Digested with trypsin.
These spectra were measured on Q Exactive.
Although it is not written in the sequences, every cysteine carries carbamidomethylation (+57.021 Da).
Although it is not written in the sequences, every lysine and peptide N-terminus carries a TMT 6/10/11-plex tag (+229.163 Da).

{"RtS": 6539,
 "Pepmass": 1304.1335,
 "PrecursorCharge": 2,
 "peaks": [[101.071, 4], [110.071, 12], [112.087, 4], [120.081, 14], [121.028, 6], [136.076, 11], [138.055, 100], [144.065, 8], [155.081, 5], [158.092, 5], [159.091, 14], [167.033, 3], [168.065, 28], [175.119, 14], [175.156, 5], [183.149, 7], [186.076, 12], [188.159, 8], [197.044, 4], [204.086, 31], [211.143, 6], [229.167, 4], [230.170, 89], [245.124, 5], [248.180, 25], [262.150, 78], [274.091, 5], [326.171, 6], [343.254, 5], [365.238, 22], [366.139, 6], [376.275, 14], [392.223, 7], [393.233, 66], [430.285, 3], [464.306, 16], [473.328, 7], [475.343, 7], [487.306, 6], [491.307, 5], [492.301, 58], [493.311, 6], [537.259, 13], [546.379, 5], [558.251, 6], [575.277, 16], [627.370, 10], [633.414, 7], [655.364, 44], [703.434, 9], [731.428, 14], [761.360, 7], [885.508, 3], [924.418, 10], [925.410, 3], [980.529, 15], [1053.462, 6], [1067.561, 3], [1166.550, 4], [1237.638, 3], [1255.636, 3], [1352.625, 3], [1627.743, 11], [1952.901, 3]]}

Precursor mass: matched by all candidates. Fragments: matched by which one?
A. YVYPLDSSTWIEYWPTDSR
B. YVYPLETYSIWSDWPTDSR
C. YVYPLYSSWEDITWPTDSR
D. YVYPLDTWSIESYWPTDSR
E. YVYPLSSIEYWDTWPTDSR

Best fit: A
The matched b and y ions number 16 for A, 8 for B, 8 for C, 11 for D and 8 for E.

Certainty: 99%
Assigned peaks: 112.087 R-NH3 immonium; 136.076 Y immonium; 158.092 y_1-NH3; 159.091 W immonium; 175.119 y_1; 183.149 int. PL-CO; 211.143 int. PL; 230.170 tag ion; 245.124 y_2-NH3; 262.150 y_2; 326.171 int. PLD; 365.238 a_1; 393.233 b_1; 464.306 a_2; 492.301 b_2; 558.251 y_5-NH3; 575.277 y_5; 627.370 a_3; 655.364 b_3; 761.360 y_6; 924.418 y_7; 980.529 b_6; 1053.462 y_8; 1067.561 b_7; 1166.550 y_9; 1237.638 b_9-H2O; 1255.636 b_9; 1352.625 y_10; 1627.743 y_13; 1952.901 y_16